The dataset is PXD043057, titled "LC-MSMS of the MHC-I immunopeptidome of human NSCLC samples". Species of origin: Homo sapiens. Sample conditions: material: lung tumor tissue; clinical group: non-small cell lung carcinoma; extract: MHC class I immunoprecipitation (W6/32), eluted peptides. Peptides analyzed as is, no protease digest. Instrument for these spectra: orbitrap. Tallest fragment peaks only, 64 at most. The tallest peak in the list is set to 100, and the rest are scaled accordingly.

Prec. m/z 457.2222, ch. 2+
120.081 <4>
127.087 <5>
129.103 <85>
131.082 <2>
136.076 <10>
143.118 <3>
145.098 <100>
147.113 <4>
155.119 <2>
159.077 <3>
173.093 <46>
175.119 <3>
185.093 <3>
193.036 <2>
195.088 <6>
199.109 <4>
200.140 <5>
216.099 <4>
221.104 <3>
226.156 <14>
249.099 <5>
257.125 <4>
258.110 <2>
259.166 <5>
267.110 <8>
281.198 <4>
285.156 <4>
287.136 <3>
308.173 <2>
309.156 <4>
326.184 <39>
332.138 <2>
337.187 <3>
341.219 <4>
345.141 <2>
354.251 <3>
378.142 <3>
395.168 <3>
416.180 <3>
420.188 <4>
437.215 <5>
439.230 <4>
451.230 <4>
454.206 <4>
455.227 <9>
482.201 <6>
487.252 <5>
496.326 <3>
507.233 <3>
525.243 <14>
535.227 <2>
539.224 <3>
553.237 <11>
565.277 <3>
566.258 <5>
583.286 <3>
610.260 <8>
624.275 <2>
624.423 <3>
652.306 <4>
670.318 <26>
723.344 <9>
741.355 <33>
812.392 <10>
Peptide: TAASQEHGL, 0.99
PTMs: none | Molecular formula: C37H60N12O15 | Mass error: -0.3 ppm | Explained intensity: 58% | Bonds covered: 6 of 8 | Protein match: Large ribosomal subunit protein bL20m (MRPL20, Q9BYC9) | Protein positions: 73-81 | Organism: Homo sapiens | Neutral mass: 912.430 Da
Matched peaks:
131.082  internal AS-CO
145.098  a2
159.077  internal AS
173.093  b2
195.088  internal HG
216.099  internal SQ
249.099  internal EH-H2O
258.110  internal QE
267.110  internal EH
287.136  internal ASQ
308.173  y3-H2O
326.184  y3
345.141  internal SQE
395.168  internal QEH
416.180  internal ASQE
437.215  y4-H2O
455.227  y4
482.201  internal SQEH
565.277  y5-H2O
566.258  y5-NH3
583.286  y5
652.306  y6-H2O
670.318  y6
723.344  y7-H2O
741.355  y7
812.392  y8